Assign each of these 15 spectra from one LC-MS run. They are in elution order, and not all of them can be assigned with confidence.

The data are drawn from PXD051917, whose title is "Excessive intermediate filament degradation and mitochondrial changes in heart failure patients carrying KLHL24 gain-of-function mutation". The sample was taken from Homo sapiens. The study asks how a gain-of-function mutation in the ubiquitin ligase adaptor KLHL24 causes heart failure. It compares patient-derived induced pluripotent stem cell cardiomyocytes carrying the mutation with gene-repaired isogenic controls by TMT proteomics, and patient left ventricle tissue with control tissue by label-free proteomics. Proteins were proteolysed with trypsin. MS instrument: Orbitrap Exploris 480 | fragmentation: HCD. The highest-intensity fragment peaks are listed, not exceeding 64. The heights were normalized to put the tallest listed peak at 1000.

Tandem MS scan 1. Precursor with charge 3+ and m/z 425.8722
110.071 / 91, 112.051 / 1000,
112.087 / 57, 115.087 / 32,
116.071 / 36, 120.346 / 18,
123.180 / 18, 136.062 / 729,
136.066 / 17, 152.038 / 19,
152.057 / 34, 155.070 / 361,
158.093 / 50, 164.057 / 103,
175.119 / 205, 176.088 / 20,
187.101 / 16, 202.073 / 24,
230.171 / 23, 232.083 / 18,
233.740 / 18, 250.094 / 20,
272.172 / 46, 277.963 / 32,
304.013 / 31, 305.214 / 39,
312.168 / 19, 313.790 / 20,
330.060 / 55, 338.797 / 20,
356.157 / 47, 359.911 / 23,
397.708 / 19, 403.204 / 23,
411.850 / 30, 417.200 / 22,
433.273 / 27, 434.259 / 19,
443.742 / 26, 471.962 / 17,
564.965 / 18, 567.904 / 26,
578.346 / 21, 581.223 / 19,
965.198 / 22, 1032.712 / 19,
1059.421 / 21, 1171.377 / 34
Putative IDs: none found

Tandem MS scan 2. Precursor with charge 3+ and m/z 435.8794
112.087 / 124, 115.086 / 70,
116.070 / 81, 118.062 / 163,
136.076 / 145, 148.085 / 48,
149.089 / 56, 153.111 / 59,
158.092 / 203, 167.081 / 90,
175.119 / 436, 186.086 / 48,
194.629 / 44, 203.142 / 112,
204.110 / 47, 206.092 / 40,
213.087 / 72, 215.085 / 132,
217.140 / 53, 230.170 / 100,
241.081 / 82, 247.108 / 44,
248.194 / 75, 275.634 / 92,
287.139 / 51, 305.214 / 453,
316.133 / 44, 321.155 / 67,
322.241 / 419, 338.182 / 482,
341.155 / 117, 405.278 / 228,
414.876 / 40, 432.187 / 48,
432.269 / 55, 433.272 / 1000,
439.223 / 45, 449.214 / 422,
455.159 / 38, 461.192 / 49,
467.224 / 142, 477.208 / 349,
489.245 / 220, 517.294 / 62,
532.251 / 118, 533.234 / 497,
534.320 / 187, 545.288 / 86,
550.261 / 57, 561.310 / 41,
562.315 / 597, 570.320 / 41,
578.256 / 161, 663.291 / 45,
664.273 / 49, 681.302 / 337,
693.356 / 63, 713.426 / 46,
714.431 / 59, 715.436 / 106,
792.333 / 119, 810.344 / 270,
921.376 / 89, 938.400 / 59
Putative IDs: no peptide assigned

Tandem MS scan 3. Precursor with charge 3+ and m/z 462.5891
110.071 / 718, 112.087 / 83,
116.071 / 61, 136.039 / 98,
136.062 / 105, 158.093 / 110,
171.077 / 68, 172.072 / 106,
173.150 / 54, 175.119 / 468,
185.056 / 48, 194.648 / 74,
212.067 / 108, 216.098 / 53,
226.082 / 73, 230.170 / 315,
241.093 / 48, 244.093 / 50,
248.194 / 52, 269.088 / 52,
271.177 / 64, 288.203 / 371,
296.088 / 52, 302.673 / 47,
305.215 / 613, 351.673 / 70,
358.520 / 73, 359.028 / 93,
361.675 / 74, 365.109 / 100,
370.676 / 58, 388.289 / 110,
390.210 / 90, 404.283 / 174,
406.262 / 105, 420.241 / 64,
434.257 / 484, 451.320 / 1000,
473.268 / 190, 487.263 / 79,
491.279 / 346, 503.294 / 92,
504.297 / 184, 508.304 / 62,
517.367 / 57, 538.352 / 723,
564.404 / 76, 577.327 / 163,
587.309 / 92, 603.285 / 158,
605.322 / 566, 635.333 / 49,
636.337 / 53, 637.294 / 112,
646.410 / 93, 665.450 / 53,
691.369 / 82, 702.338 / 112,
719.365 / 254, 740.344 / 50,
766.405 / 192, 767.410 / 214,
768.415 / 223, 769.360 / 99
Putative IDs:
* [TMTpro]-VIEHGEQNR [long shot]
Interpreted peaks:
110.071 / 718 "H immonium", 112.087 / 83 "R-NH3 immonium",
116.071 / 61 "none", 136.039 / 98 "none",
136.062 / 105 "none", 158.093 / 110 "y1-NH3",
171.077 / 68 "none", 172.072 / 106 "none",
173.150 / 54 "none", 175.119 / 468 "y1",
185.056 / 48 "none", 194.648 / 74 "none",
212.067 / 108 "none", 216.098 / 53 "none",
226.082 / 73 "none", 230.170 / 315 "none",
241.093 / 48 "none", 244.093 / 50 "none",
248.194 / 52 "none", 269.088 / 52 "none",
271.177 / 64 "none", 288.203 / 371 "none",
296.088 / 52 "none", 302.673 / 47 "none",
305.215 / 613 "whole tag", 351.673 / 70 "none",
358.520 / 73 "none", 359.028 / 93 "none",
361.675 / 74 "none", 365.109 / 100 "none",
370.676 / 58 "y6++", 388.289 / 110 "none",
390.210 / 90 "none", 404.283 / 174 "b1",
406.262 / 105 "none", 420.241 / 64 "none",
434.257 / 484 "none", 451.320 / 1000 "none",
473.268 / 190 "none", 487.263 / 79 "none",
491.279 / 346 "none", 503.294 / 92 "none",
504.297 / 184 "none", 508.304 / 62 "none",
517.367 / 57 "b2", 538.352 / 723 "none",
564.404 / 76 "none", 577.327 / 163 "none",
587.309 / 92 "none", 603.285 / 158 "y5",
605.322 / 566 "none", 635.333 / 49 "none",
636.337 / 53 "none", 637.294 / 112 "none",
646.410 / 93 "b3", 665.450 / 53 "none",
691.369 / 82 "none", 702.338 / 112 "none",
719.365 / 254 "none", 740.344 / 50 "y6",
766.405 / 192 "none", 767.410 / 214 "none",
768.415 / 223 "none", 769.360 / 99 "none"

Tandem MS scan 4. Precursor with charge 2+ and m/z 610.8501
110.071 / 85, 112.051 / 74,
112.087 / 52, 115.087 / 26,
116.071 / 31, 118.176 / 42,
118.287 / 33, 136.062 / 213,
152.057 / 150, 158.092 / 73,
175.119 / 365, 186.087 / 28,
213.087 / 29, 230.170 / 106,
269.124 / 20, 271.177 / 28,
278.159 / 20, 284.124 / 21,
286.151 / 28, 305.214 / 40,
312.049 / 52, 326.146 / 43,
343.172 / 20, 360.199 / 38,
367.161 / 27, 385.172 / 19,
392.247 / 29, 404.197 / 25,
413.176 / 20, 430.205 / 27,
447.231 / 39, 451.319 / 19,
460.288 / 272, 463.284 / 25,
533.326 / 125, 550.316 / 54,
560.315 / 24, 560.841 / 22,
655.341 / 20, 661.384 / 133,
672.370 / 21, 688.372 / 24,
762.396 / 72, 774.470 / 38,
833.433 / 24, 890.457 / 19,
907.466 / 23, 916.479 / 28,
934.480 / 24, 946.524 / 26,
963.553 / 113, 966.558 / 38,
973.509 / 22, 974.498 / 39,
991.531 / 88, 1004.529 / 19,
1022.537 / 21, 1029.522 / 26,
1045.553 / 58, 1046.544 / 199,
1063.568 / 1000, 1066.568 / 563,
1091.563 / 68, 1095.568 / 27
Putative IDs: no reliable match

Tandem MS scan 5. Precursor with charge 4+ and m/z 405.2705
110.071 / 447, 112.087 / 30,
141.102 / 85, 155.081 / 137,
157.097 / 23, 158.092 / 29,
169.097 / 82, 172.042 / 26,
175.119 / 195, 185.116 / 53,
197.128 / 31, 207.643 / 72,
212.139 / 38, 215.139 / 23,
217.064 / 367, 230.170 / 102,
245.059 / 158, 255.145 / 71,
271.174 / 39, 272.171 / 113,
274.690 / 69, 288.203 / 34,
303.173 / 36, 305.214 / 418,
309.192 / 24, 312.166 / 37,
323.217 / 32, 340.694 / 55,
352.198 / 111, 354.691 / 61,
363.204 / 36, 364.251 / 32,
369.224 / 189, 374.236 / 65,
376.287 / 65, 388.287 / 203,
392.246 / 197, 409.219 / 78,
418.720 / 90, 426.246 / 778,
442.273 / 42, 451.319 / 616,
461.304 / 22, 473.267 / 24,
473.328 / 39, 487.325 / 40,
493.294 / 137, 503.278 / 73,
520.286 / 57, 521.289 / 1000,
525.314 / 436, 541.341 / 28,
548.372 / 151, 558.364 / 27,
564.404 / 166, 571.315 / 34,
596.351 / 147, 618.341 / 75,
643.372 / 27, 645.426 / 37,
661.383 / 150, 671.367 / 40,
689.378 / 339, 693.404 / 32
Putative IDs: unidentified

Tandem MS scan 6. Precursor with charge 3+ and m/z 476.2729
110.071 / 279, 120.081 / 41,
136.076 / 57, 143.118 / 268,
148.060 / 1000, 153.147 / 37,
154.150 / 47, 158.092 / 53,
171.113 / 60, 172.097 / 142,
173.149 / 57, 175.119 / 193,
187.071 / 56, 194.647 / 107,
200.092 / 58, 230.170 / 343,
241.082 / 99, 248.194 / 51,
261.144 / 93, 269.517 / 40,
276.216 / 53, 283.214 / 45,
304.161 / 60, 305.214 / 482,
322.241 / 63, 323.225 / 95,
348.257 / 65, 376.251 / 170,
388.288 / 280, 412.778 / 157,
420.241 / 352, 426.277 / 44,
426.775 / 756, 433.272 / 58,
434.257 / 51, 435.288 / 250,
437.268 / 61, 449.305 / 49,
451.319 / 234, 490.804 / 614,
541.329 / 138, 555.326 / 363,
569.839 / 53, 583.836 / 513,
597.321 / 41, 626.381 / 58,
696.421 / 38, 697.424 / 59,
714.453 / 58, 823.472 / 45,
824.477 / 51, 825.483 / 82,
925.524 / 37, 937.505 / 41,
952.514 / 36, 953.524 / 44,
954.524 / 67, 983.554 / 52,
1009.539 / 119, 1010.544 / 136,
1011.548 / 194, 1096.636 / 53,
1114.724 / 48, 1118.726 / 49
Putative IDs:
* [TMTpro]-DK[TMTpro]QEGIE [very likely]
Matched intensity: 44% | Bond coverage: 6 of 6 | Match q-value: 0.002 | Order not shown by the fragments: none
Interpreted peaks:
110.071 / 279 "none", 120.081 / 41 "none",
136.076 / 57 "none", 143.118 / 268 "none",
148.060 / 1000 "y1", 153.147 / 37 "none",
154.150 / 47 "none", 158.092 / 53 "none",
171.113 / 60 "none", 172.097 / 142 "none",
173.149 / 57 "none", 175.119 / 193 "none",
187.071 / 56 "none", 194.647 / 107 "none",
200.092 / 58 "none", 230.170 / 343 "none",
241.082 / 99 "none", 248.194 / 51 "none",
261.144 / 93 "y2", 269.517 / 40 "none",
276.216 / 53 "none", 283.214 / 45 "none",
304.161 / 60 "none", 305.214 / 482 "whole tag",
322.241 / 63 "none", 323.225 / 95 "none",
348.257 / 65 "none", 376.251 / 170 "none",
388.288 / 280 "none", 412.778 / 157 "none",
420.241 / 352 "b1", 426.277 / 44 "none",
426.775 / 756 "b2++", 433.272 / 58 "none",
434.257 / 51 "none", 435.288 / 250 "none",
437.268 / 61 "none", 449.305 / 49 "none",
451.319 / 234 "none", 490.804 / 614 "b3++",
541.329 / 138 "none", 555.326 / 363 "b4++",
569.839 / 53 "none", 583.836 / 513 "b5++",
597.321 / 41 "none", 626.381 / 58 "none",
696.421 / 38 "none", 697.424 / 59 "none",
714.453 / 58 "none", 823.472 / 45 "none",
824.477 / 51 "none", 825.483 / 82 "none",
925.524 / 37 "none", 937.505 / 41 "none",
952.514 / 36 "none", 953.524 / 44 "none",
954.524 / 67 "none", 983.554 / 52 "none",
1009.539 / 119 "none", 1010.544 / 136 "none",
1011.548 / 194 "none", 1096.636 / 53 "none",
1114.724 / 48 "none", 1118.726 / 49 "none"

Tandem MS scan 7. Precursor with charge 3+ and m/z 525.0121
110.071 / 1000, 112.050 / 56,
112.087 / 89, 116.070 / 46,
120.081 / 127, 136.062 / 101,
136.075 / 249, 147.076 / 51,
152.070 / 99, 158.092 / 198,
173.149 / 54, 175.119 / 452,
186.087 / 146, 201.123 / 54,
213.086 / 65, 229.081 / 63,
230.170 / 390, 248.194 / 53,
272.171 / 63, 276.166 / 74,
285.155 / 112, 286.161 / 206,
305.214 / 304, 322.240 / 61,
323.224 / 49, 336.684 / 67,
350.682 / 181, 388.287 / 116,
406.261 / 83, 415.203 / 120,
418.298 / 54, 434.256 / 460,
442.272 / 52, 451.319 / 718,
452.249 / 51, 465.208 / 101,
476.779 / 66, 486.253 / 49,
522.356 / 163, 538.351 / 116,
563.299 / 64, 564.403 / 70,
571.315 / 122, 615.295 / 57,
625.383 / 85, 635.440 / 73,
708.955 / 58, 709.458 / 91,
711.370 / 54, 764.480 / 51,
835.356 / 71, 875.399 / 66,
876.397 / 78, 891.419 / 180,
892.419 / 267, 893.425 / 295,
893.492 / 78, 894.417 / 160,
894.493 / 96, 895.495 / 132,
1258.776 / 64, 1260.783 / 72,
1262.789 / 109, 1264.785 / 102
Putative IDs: unknown

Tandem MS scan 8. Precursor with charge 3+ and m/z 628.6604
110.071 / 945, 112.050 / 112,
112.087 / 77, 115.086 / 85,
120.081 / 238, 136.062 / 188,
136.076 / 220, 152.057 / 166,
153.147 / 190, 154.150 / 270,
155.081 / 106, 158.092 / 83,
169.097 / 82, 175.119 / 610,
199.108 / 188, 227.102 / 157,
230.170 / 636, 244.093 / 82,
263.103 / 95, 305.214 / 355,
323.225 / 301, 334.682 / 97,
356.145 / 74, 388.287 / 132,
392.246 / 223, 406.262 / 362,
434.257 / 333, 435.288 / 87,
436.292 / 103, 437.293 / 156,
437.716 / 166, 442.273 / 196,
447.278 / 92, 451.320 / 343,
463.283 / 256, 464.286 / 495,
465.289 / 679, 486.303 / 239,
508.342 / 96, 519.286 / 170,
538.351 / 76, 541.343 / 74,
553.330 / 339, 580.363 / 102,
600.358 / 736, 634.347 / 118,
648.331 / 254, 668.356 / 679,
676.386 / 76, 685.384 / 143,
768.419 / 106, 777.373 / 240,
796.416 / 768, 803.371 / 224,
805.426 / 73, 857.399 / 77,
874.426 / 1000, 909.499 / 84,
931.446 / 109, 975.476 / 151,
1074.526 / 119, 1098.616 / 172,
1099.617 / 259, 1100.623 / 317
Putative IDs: none found

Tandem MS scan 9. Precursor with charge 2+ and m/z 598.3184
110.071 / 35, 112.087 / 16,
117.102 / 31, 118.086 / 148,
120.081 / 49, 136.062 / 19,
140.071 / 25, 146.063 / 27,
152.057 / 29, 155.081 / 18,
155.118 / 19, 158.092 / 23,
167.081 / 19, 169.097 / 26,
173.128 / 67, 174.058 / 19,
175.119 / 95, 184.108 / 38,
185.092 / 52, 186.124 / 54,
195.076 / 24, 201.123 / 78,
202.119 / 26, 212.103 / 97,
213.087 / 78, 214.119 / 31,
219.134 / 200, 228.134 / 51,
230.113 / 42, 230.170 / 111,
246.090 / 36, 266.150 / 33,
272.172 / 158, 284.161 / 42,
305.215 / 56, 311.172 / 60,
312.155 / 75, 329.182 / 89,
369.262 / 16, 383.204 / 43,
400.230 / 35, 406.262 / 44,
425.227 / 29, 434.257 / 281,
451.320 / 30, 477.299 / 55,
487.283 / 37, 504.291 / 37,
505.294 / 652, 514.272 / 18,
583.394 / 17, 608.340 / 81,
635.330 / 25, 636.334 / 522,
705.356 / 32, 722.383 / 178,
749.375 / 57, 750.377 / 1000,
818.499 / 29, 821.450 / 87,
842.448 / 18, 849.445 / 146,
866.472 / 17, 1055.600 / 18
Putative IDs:
* [TMTpro]-EAMNVQTV [very likely]
Matched intensity: 71% | Bond coverage: 7 of 7 | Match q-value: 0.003 | Order not shown by the fragments: none
Interpreted peaks:
110.071 / 35 "none", 112.087 / 16 "none",
117.102 / 31 "none", 118.086 / 148 "y1",
120.081 / 49 "none", 136.062 / 19 "none",
140.071 / 25 "none", 146.063 / 27 "none",
152.057 / 29 "none", 155.081 / 18 "none",
155.118 / 19 "none", 158.092 / 23 "none",
167.081 / 19 "none", 169.097 / 26 "none",
173.128 / 67 "none", 174.058 / 19 "none",
175.119 / 95 "none", 184.108 / 38 "none",
185.092 / 52 "none", 186.124 / 54 "int. NV-CO",
195.076 / 24 "none", 201.123 / 78 "y2-H2O",
202.119 / 26 "int. QT-CO", 212.103 / 97 "int. QT-H2O",
213.087 / 78 "none", 214.119 / 31 "int. NV",
219.134 / 200 "y2", 228.134 / 51 "int. VQ",
230.113 / 42 "int. QT", 230.170 / 111 "none",
246.090 / 36 "int. MN", 266.150 / 33 "none",
272.172 / 158 "none", 284.161 / 42 "none",
305.215 / 56 "whole tag", 311.172 / 60 "none",
312.155 / 75 "none", 329.182 / 89 "y3-H2O",
369.262 / 16 "none", 383.204 / 43 "none",
400.230 / 35 "none", 406.262 / 44 "a1",
425.227 / 29 "none", 434.257 / 281 "b1",
451.320 / 30 "none", 477.299 / 55 "a2",
487.283 / 37 "b2-H2O", 504.291 / 37 "none",
505.294 / 652 "b2", 514.272 / 18 "none",
583.394 / 17 "none", 608.340 / 81 "a3",
635.330 / 25 "none", 636.334 / 522 "b3",
705.356 / 32 "none", 722.383 / 178 "a4",
749.375 / 57 "none", 750.377 / 1000 "b4",
818.499 / 29 "none", 821.450 / 87 "a5",
842.448 / 18 "none", 849.445 / 146 "b5",
866.472 / 17 "none", 1055.600 / 18 "none"

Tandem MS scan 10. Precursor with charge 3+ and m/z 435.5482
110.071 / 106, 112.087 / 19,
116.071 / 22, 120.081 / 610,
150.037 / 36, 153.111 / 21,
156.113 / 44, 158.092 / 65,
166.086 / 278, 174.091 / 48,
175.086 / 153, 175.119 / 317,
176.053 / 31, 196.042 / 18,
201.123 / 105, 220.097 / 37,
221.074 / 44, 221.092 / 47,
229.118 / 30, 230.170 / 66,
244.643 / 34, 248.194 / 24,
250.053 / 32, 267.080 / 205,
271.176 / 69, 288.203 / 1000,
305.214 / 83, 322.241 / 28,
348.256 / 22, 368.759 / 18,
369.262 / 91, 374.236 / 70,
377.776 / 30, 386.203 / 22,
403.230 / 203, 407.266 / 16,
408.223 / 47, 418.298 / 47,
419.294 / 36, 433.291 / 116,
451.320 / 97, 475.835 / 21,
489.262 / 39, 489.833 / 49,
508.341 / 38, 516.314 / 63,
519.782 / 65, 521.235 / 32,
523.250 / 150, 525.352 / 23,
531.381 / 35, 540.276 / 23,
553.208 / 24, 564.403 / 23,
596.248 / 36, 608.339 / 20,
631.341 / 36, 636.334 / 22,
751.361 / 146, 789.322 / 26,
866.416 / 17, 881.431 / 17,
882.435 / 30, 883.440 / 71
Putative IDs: no confident match

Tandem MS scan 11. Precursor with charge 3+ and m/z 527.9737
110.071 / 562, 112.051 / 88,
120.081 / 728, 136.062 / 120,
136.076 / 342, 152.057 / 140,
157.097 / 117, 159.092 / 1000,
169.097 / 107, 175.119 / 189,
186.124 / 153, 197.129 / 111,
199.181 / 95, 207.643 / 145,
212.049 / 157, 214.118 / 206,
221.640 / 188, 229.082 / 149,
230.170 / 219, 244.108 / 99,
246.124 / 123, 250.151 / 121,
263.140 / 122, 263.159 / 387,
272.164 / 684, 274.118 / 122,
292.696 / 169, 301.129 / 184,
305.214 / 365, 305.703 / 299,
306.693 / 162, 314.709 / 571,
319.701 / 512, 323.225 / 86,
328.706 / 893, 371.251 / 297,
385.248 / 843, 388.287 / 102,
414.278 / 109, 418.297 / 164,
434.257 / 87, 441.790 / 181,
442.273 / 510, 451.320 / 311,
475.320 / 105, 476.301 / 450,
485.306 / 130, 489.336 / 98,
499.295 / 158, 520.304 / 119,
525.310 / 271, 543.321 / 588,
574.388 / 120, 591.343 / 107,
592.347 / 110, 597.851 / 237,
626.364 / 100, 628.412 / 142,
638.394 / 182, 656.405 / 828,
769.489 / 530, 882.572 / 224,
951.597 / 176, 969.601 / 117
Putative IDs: not identified

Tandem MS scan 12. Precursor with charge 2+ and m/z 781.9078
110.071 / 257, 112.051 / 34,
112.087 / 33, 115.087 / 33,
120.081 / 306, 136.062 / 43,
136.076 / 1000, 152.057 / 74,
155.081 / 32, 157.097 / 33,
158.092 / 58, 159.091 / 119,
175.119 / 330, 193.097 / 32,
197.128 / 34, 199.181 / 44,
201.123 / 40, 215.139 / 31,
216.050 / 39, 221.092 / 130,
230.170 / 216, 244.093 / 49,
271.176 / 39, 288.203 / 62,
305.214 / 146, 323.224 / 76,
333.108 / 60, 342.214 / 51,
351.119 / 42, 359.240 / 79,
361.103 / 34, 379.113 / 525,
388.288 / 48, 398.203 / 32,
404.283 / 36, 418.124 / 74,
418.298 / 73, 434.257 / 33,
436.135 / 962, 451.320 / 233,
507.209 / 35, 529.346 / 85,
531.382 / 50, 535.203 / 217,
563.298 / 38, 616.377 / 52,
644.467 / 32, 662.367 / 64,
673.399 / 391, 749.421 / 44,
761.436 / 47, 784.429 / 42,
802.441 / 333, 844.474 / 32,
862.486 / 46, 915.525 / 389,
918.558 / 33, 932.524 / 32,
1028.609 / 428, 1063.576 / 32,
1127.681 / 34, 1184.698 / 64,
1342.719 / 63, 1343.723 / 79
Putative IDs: no confident match

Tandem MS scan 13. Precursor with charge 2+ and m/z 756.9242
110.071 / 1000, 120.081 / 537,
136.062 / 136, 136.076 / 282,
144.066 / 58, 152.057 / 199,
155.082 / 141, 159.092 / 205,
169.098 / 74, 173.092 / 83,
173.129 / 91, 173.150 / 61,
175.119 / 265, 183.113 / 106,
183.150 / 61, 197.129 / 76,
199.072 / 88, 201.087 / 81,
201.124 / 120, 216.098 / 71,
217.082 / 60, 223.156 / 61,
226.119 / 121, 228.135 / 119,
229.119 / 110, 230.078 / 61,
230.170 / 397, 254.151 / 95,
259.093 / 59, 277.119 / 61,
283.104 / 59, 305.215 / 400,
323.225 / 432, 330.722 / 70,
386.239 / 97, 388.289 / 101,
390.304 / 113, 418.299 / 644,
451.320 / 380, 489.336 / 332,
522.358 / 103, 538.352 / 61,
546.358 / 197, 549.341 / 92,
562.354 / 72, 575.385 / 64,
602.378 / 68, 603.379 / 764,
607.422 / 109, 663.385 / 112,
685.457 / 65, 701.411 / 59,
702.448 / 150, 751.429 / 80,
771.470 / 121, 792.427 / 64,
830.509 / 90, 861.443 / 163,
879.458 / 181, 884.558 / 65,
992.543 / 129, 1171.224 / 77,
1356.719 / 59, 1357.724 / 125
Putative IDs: unidentified

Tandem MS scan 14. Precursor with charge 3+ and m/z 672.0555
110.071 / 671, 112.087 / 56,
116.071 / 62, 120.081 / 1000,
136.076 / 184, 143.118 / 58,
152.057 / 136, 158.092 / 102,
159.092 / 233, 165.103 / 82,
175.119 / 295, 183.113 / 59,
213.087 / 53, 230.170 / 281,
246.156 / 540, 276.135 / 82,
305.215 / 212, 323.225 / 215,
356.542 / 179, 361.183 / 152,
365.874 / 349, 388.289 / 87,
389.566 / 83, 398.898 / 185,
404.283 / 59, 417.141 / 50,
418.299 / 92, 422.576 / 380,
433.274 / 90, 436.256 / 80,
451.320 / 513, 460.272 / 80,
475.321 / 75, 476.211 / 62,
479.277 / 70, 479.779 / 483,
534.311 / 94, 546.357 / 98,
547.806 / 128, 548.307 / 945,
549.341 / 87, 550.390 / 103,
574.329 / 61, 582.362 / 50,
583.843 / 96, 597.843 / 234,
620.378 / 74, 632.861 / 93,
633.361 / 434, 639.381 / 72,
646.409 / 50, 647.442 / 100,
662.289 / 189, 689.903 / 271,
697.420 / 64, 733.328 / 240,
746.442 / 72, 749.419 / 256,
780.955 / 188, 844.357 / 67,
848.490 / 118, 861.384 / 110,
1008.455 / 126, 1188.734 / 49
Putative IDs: none found

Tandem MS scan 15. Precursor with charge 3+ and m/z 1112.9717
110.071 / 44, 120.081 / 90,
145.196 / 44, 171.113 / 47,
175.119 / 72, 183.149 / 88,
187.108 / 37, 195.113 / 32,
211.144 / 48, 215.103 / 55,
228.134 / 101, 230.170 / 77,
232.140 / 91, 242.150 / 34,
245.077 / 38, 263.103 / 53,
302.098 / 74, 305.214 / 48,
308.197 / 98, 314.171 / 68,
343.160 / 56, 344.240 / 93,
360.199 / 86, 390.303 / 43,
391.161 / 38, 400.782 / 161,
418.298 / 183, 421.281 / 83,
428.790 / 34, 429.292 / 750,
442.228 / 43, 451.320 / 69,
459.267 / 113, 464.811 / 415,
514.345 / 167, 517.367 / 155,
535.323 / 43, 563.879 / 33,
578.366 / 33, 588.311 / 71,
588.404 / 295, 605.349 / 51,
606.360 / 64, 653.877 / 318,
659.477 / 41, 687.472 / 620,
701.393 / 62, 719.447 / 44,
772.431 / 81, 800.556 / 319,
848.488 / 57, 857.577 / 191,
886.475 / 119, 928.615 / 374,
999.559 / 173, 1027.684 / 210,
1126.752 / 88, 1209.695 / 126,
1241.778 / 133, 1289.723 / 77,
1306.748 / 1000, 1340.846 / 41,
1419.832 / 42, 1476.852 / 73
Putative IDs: unassigned
Seems to contain ions of: [TMTpro]-IVAVIGAVVDVQFDEGLPPILNALEVQGR [z=3] - 175.119 (y1); 232.140 (y2); 360.199 (y3); 459.267 (y4); 517.367 (b2); 588.311 (y5); 588.404 (b3); 687.472 (b4); 701.393 (y6); 772.431 (y7); 800.556 (b5); 857.577 (b6); 886.475 (y8); 928.615 (b7); 999.559 (y9); 1027.684 (b8); 1126.752 (b9); 1209.695 (y11); 1241.778 (b10); 1306.748 (y12); 1340.846 (b11); 1419.832 (y13); 1476.852 (y14)